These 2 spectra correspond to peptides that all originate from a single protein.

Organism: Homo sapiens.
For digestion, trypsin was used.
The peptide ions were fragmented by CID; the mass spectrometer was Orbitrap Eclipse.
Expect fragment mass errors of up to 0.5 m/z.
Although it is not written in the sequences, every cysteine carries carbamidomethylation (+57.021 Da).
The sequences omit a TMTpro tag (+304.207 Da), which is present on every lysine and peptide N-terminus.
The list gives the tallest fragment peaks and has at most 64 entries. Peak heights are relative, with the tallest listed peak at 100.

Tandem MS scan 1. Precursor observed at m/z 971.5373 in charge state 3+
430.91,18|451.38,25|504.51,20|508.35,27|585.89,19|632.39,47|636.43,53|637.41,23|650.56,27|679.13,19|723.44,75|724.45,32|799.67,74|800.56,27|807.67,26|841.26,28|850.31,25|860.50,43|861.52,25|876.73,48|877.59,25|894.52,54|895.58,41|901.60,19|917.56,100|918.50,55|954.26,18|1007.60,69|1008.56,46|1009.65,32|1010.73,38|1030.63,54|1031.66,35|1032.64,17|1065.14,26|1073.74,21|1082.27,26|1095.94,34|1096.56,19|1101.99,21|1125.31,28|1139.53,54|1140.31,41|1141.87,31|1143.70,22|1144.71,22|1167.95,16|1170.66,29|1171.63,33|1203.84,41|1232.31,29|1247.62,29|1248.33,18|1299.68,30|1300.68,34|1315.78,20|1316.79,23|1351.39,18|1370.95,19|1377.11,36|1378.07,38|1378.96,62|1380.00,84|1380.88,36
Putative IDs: {"DLVFDIYEGQITAILGHSGAGK": 0.99}
Fragment annotation: 451.38 [y(1)], 508.35 [y(2)], 636.43 [y(4)], 723.44 [y(5)], 860.50 [y(6)], 430.91 [y(6)^2], 917.56 [y(7)], 1030.63 [y(8)], 1143.70 [y(9)], 1315.78 [y(11)], 807.67 [y(14)^2], 1247.62 [y(21)^2], 632.39 [b(3)], 894.52 [b(5)], 1007.60 [b(6)], 1170.66 [b(7)], 585.89 [b(7)^2], 1299.68 [b(8)], 799.67 [b(11)^2], 850.31 [b(12)^2], 1095.94 [b(17)^2], 1139.53 [b(18)^2], 1167.95 [b(19)^2], 876.73 [b(13)-H2O^2], 637.41 [y(4)+i], 724.45 [y(5)+i], 861.52 [y(6)+i], 918.50 [y(7)+i], 1008.56 [b(6)+i], 1031.66 [y(8)+i]

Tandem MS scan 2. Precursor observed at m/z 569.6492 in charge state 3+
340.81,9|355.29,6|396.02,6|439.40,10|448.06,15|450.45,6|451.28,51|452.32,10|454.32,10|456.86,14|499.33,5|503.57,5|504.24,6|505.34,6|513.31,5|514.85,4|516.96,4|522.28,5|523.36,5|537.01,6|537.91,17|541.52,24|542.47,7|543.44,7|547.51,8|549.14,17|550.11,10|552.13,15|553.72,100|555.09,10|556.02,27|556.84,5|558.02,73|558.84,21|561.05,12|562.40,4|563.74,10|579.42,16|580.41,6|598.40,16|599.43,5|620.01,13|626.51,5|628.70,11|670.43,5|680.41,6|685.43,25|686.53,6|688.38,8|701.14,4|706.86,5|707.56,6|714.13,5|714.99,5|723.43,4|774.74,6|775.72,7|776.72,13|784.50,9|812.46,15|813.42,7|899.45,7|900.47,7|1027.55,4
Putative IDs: {"SSFWSQTQK": 0.98}
Fragment annotation: 579.42 [y(2)], 680.41 [y(3)], 340.81 [y(3)^2], 541.52 [y(6)^2], 626.51 [b(3)], 812.46 [b(4)], 899.45 [b(5)], 450.45 [b(5)^2], 1027.55 [b(6)], 628.70 [b(8)^2], 562.40 [y(2)-NH3], 439.40 [y(5)-H2O^2], 556.02 [b(7)-H2O^2], 620.01 [b(8)-H2O^2], 598.40 [a(3)], 451.28 [y(1) or a(2)], 563.74 [p-H2O^3], 580.41 [y(2)+i], 813.42 [b(4)+i]

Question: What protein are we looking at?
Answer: ABC-type organic anion transporter ABCA8 (ABCA8, O94911).